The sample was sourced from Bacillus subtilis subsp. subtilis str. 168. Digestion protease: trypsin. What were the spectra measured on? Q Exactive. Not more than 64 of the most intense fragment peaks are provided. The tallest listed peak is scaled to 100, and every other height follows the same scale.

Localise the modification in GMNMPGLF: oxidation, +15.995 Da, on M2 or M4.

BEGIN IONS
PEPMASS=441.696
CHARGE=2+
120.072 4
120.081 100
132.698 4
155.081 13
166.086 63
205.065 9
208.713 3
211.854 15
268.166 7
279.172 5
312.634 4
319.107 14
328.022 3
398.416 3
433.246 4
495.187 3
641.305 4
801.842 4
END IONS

Supporting ion data: b(2) at 205.065 and b(3) at 319.107. Fit: M2, not M4. The location is M2: GM[+15.9949]NMPGLF.

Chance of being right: 0.99
What each peak is: 166.09 y(1) +F, 279.17 y(2) +L, 433.25 y(4) +PG, 205.07 b(2) +GM[+15.9949], 319.11 b(3) +N, 155.08 int. PG, 268.17 int. PGL, 120.08 immonium F